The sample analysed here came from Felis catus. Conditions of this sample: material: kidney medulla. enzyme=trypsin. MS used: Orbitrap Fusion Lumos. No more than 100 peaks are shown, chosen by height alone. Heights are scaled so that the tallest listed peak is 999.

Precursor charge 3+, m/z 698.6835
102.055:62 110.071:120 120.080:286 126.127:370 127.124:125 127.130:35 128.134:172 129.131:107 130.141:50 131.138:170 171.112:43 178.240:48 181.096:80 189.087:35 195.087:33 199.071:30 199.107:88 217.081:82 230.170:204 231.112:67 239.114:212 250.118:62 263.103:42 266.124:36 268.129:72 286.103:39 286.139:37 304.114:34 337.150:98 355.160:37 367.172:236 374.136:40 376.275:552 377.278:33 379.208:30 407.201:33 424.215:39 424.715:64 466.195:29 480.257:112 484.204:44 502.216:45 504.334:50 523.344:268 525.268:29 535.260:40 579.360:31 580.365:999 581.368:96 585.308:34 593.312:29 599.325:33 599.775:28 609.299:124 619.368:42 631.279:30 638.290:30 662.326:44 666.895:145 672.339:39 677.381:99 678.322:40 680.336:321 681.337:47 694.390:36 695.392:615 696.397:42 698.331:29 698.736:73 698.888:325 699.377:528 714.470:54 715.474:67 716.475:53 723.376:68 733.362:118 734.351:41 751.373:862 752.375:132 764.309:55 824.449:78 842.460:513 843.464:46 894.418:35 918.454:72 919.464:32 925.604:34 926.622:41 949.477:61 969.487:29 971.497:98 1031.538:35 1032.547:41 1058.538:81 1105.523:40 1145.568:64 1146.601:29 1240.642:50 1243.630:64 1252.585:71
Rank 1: THQIEAAPTSSEFDGFK(+229.16)
Probability: 0.99
Chemical formula: C90[13C]4H141N22[15N]O31 | Precursor mass error: +0.9 ppm | Protein match: Sterol carrier protein 2 (SCP2, A0ABI7ZBT2) | Precursor neutral mass: 2093.029 Da
Fragment annotation:
102.055,immonium E
110.071,immonium H
120.080,immonium F
126.127,reporter
127.124,reporter
127.130,reporter
128.134,reporter
129.131,reporter
130.141,reporter
131.138,reporter
171.112,internal-PT-CO
181.096,internal-PT-H2O
189.087,internal-TS
199.071,internal-SE-H2O
199.107,internal-PT
217.081,internal-SE
230.170,whole tag
239.114,b_2
263.103,internal-FD
266.124,internal-HQ
268.129,internal-PTS-H2O
286.103,internal-SSE-H2O
286.139,internal-PTS
304.114,internal-SSE
367.172,b_3
376.275,y_1
377.278,y_1 M+1
379.208,internal-HQI
424.715,b_8++
480.257,b_4
502.216,internal-PTSSE
523.344,y_2
580.365,y_3
581.368,y_3 M+1
609.299,b_5
662.326,b_6-H2O
672.339,y_10++
677.381,y_4-H2O
680.336,b_6
681.337,b_6 M+1
695.392,y_4
696.397,y_4 M+1
723.376,a_7
733.362,b_7-H2O
734.351,b_7-NH3
751.373,b_7
752.375,b_7 M+1
824.449,y_5-H2O
842.460,y_5
843.464,y_5 M+1
949.477,b_9
971.497,y_6
1058.538,y_7
1105.523,b_11-H2O
1145.568,y_8
1252.585,b_12